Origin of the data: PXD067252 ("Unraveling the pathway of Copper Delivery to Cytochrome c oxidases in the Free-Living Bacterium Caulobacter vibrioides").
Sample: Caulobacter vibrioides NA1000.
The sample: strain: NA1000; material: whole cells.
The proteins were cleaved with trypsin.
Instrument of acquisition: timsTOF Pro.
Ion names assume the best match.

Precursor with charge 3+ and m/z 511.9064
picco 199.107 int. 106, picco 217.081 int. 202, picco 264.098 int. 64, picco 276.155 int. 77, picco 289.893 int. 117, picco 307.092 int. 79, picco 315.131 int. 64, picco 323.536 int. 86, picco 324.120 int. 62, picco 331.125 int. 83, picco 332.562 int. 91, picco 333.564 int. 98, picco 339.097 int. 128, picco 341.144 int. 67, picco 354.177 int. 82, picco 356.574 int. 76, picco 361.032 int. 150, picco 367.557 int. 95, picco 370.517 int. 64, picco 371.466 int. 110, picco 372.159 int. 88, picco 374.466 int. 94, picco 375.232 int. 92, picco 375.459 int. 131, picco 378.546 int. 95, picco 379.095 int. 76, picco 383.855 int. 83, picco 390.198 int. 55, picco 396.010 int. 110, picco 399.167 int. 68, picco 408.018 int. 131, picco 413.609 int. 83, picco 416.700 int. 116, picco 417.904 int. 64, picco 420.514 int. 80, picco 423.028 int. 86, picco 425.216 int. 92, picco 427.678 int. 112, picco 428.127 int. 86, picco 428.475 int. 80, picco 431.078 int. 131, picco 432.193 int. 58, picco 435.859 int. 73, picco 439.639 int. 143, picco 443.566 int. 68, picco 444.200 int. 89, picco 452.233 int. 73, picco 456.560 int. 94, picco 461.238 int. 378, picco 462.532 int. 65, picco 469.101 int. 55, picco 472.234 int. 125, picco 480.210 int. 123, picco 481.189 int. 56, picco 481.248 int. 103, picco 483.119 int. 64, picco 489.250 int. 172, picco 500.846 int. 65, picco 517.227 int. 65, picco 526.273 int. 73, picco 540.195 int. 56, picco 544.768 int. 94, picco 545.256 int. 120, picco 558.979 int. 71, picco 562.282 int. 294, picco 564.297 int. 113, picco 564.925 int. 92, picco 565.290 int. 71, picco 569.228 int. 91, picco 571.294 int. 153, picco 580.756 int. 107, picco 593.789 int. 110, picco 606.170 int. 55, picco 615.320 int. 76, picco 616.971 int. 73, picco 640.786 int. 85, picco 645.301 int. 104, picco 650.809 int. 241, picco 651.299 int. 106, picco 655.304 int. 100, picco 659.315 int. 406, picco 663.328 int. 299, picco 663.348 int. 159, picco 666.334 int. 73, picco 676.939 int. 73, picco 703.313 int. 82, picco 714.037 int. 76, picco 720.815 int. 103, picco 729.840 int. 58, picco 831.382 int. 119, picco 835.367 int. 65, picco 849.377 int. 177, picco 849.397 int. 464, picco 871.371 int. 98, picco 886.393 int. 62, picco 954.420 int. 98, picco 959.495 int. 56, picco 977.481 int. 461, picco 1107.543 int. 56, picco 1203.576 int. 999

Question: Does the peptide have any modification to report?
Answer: Modifications to report: none.

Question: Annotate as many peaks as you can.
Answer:
1203.576	y12
849.397	y9
977.481	y10
659.315	y13²⁺
461.238	y5
663.328	y7
562.282	y6
650.809	y13-NH3²⁺
217.081	b2
489.250	y10²⁺
545.256	y6-NH3
831.382	y9-H2O
427.678	b8-NH3²⁺
593.789	y12-NH3²⁺
871.371	b8
954.420	b9-H2O
544.768	y11-H2O²⁺
331.125	b3
276.155	y2
341.144	int(ENP)
315.131	int(AGGE)
540.195	b5-NH3
959.495	y10-H2O
390.198	y4

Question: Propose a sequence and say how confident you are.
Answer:
1. SENPEKGETTAGGEK 99%

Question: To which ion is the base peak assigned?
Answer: The peak at m/z 1203.576 is y12: the last 12 residues (PEKGETTAGGEK), charge 1+.

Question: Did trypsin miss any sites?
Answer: 1 missed: after K6.